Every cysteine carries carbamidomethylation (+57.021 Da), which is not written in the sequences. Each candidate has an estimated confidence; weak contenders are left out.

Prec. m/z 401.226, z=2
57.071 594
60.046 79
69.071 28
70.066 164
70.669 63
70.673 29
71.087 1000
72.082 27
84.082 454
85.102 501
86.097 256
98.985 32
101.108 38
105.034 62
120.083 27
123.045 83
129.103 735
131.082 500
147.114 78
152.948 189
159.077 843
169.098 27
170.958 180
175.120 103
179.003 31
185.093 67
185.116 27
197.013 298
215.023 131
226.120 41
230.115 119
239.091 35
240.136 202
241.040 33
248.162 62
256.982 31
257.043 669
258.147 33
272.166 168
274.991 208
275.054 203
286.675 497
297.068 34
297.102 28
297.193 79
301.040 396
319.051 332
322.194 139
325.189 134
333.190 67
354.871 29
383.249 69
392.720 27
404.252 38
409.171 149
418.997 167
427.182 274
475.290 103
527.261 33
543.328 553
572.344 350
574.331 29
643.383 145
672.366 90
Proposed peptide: SAAPAGVTK
How sure: secure
Next best: -
Modifications: none
Molecular formula: C34H60N10O12
Monoisotopic mass: 800.4392 Da
Matched intensity: 39%
Bonds covered: 6 of 8
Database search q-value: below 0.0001
Order taken from the database: S1-A2, G6-V7
Interpreted peaks:
57.071 594 = unassigned
60.046 79 = a1
69.071 28 = unassigned
70.066 164 = imm. P
70.669 63 = unassigned
70.673 29 = unassigned
71.087 1000 = unassigned
72.082 27 = imm. V
84.082 454 = imm. K-NH3
85.102 501 = unassigned
86.097 256 = unassigned
98.985 32 = unassigned
101.108 38 = imm. K
105.034 62 = unassigned
120.083 27 = unassigned
123.045 83 = unassigned
129.103 735 = y1-H2O
131.082 500 = a2
147.114 78 = y1
152.948 189 = unassigned
159.077 843 = b2
169.098 27 = unassigned
170.958 180 = unassigned
175.120 103 = unassigned
179.003 31 = unassigned
185.093 67 = unassigned
185.116 27 = unassigned
197.013 298 = unassigned
215.023 131 = unassigned
226.120 41 = int(PAG)
230.115 119 = b3
239.091 35 = unassigned
240.136 202 = int(AAP)
241.040 33 = unassigned
248.162 62 = y2
256.982 31 = unassigned
257.043 669 = unassigned
258.147 33 = int(GVT)
272.166 168 = unassigned
274.991 208 = unassigned
275.054 203 = unassigned
286.675 497 = y6 2+
297.068 34 = unassigned
297.102 28 = unassigned
297.193 79 = unassigned
301.040 396 = unassigned
319.051 332 = unassigned
322.194 139 = y7 2+
325.189 134 = int(PAGV)
333.190 67 = unassigned
354.871 29 = unassigned
383.249 69 = unassigned
392.720 27 = p-NH3 2+
404.252 38 = y4
409.171 149 = unassigned
418.997 167 = unassigned
427.182 274 = unassigned
475.290 103 = y5
527.261 33 = unassigned
543.328 553 = unassigned
572.344 350 = y6
574.331 29 = unassigned
643.383 145 = y7
672.366 90 = unassigned

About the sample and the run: The digesting enzyme was trypsin. Tandem mass spectra were obtained on Q Exactive.